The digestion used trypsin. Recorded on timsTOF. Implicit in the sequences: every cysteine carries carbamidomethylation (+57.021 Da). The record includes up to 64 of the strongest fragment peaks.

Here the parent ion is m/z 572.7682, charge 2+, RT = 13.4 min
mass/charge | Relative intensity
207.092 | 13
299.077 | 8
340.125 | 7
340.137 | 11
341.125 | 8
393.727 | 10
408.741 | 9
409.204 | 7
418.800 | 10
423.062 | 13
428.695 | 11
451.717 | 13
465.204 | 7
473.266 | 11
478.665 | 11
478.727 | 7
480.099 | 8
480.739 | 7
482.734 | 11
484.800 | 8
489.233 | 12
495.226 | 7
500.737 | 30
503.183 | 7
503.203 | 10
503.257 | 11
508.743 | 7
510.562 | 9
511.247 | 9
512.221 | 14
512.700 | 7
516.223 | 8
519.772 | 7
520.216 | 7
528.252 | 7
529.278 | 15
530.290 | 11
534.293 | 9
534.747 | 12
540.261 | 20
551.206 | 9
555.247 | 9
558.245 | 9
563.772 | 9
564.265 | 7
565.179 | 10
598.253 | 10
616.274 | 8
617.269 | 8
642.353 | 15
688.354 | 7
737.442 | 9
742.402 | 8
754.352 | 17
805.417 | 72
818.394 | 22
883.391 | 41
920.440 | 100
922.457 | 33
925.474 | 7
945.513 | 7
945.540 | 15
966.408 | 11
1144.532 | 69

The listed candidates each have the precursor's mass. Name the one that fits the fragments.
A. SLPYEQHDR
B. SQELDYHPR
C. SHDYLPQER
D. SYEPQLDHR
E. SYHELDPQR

Best fit: C
Compare the matched b and y ions: 0 for A, 0 for B, 7 for C, 0 for D and 0 for E.

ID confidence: confident
Peak assignments: 529.278 y4; 642.353 y5 +L; 805.417 y6 +Y; 920.440 y7 +D; 340.125 b3 +SHD; 503.183 b4 +Y; 616.274 b5 +L; 451.717 y7-H2O^2; 598.253 b5-H2O; 563.772 precursor-H2O^2; 564.265 precursor-NH3^2; 1144.532 precursor; 489.233 internal DYLP